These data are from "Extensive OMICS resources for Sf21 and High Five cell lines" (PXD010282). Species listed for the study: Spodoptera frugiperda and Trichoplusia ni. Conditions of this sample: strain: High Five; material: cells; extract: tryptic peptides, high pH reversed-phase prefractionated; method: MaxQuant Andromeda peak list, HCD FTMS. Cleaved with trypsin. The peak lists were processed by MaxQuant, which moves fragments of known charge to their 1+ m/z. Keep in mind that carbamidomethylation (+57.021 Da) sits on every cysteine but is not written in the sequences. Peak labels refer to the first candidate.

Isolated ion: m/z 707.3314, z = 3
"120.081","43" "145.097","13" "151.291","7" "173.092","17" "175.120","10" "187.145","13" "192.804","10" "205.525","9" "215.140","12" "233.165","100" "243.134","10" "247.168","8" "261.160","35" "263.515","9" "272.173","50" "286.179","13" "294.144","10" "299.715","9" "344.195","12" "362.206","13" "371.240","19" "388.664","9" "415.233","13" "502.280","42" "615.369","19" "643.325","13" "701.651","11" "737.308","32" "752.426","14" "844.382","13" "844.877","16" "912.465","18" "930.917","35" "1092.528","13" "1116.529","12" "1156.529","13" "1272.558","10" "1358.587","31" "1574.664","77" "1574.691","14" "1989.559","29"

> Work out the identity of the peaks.
175.12  y(1)
272.17  y(2)
371.24  y(3)
502.28  y(4)
615.37  y(5)
752.43  y(6)
912.47  y(7)
1156.53  y(9)
1358.59  y(11)
737.31  y(12)++
1574.66  y(13)
844.38  y(14)++
261.16  b(2)
362.21  b(3)
243.13  y(4)-NH3++
344.20  b(3)-H2O
415.23  b(4)-H2O
233.17  a(2)
701.65  prec-NH3+++
145.10  TA-CO internal
173.09  TA internal
187.15  IT-CO internal
215.14  IT internal
286.18  ITA internal
120.08  imm F
844.88  y(14)++ isotope

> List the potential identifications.
FITALTDSDDECHLMVPR
Confidence: confident

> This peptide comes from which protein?
Uncharacterized protein LOC113496400 (LOC113496400, A0A7E5VSS2, Trichoplusia ni), residues 345 to 362.